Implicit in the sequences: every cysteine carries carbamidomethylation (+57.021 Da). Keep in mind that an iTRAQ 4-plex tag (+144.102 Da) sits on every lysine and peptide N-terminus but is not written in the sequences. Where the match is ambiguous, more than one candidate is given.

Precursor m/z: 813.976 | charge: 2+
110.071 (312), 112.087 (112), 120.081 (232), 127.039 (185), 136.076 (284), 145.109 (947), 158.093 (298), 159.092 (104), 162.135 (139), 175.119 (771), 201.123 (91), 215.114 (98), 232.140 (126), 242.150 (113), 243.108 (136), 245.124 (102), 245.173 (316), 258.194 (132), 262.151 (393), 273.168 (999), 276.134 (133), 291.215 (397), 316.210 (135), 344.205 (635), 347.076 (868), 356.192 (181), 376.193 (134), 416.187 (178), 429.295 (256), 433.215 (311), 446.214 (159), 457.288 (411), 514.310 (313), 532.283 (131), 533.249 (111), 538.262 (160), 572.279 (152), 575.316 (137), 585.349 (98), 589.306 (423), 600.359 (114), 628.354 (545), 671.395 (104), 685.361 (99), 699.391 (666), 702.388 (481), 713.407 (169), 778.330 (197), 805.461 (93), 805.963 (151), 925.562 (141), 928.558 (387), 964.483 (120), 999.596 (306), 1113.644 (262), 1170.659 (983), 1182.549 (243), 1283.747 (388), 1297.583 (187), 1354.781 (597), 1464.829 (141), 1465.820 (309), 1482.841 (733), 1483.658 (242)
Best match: QALGNALLLGVGGSGR
Confidence: almost certain
Formula: C67[13C]3H123N22[15N]O21
Calculated mass: 1625.9335 Da
Bond coverage: 13 of 15
Precursor neutral mass: 1625.937 Da
Order not fixed by the main ion series: G13-S14
Interpreted peaks: 112.087 -> imm. R-NH3; 145.109 -> whole tag; 158.093 -> y1-NH3; 175.119 -> y1; 215.114 -> y2-NH3; 232.140 -> y2; 242.150 -> internal ALG; 243.108 -> internal GNA; 245.173 -> a1; 273.168 -> b1; 316.210 -> a2; 344.205 -> b2; 356.192 -> internal ALGN; 376.193 -> y4; 416.187 -> y5-NH3; 429.295 -> a3; 433.215 -> y5; 457.288 -> b3; 514.310 -> b4; 532.283 -> y6; 572.279 -> y7-NH3; 589.306 -> y7; 600.359 -> a5; 628.354 -> b5; 671.395 -> a6; 685.361 -> y8-NH3; 699.391 -> b6; 702.388 -> y8; 805.461 -> prec-NH3 2+; 805.963 -> prec-NH3 2+ M+1; 925.562 -> b8; 928.558 -> y10; 999.596 -> y11; 1113.644 -> y12; 1170.659 -> y13; 1283.747 -> y14; 1354.781 -> y15

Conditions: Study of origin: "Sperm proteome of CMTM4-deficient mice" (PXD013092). The sample comes from Mus musculus. Peptides were generated by digestion with trypsin. Instrument: Q Exactive.